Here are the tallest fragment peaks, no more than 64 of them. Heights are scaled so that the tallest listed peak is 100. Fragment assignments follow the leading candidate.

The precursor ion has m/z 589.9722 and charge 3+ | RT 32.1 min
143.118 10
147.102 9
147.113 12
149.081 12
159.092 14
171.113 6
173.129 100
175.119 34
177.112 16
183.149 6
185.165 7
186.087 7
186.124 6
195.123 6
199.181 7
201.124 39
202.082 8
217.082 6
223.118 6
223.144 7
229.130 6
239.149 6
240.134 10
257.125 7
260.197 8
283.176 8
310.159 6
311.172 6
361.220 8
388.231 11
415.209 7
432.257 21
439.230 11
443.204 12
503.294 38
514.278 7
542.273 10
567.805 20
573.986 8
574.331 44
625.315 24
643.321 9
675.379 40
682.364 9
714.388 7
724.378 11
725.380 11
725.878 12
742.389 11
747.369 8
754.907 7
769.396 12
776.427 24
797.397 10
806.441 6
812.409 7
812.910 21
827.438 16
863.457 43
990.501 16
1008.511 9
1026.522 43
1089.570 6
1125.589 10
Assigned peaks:
* 143.118 = VA-CO internal
* 159.092 = Imm-W
* 171.113 = VA internal
* 173.129 = a2
* 175.119 = y1
* 186.087 = AGG internal
* 201.124 = b2
* 257.125 = AGGA internal
* 311.172 = b4-H2O
* 361.220 = y3
* 432.257 = y4
* 439.230 = b6-H2O
* 503.294 = y5
* 574.331 = y6
* 625.315 = b7-H2O
* 643.321 = b7
* 675.379 = y7
* 724.378 = b8-H2O
* 742.389 = b8
* 776.427 = y8
* 863.457 = y9
* 1008.511 = y10-H2O
* 1026.522 = y10
* 1125.589 = y11
Rank 1: TVAGGAWVYSTTAAASVR (prob. 99%)
Modified residues: none
Theoretical neutral mass: 1766.8951 Da
Error: -0.2 ppm
Cleavages seen: 11 of 17
Protein match: Large ribosomal subunit protein eL43 (RpL37A, Q9VMU4)
Position in protein: 63-80
Species: Drosophila melanogaster
Neutral mass: 1766.895 Da

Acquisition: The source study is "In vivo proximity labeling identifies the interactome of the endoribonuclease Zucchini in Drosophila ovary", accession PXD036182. The sample analysed here came from Drosophila melanogaster. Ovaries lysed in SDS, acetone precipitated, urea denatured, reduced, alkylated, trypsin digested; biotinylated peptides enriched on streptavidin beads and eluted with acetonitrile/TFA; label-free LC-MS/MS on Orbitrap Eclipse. Experimental condition: material: ovary; genotype: transgenic Zucchini-TurboID; treatment: bait: Zucchini-TurboID; extract: streptavidin-enriched biotinylated peptides. The digesting enzyme was trypsin. Peptides were fragmented with HCD and the spectra were recorded on Orbitrap Eclipse.